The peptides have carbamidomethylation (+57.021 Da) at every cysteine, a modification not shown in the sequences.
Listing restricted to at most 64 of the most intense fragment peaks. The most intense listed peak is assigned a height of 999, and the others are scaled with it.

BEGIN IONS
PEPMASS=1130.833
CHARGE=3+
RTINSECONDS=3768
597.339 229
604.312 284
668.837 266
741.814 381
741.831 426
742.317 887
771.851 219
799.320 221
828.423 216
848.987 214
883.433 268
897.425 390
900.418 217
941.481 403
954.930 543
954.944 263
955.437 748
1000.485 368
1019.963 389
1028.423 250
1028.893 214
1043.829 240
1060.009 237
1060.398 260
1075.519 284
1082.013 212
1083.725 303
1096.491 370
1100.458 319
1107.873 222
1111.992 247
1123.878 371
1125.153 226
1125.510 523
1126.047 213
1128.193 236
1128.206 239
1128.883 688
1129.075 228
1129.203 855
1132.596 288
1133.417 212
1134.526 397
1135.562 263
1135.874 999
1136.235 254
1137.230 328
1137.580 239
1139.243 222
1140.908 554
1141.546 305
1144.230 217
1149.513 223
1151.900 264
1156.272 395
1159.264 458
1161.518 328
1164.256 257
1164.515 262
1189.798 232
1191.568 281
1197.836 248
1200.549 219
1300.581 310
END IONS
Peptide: TRPELEWYFLDDDLDPADEGDYMCTVPK (0.90)
Calculated monoisotopic mass: 3389.4744 Da
Bonds covered: 7 of 27
From protein: Glutamine synthetase (NEF87_001499, A0ABY6HRL2)
Protein's organism: Candidatus Lokiarchaeum
Measured neutral mass: 3389.477 Da
Residues whose order the peaks leave open: T1-L5, E6-Y8, F9-L10, D11-L14, P16-D18, E19-M23, C24-K28
Peak annotations:
955.437	b15^2+i
954.930	b15^2
897.425	b14^2
741.814	y13^2
1096.491	b18^2
604.312	y5
1075.519	b8
1028.423	y18^2
597.339	b5
1125.153	p-17^3
799.320	y14^2

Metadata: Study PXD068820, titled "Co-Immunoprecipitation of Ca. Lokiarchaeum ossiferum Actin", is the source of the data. This one is from Candidatus Lokiarchaeum ossiferum. Recorded for this sample: material: formaldehyde-crosslinked cell lysate; treatment: anti-Lokiactin antibody pull-down; extract: immunoprecipitation, on-bead digest. Enzyme: trypsin. Data were collected on timsTOF HT.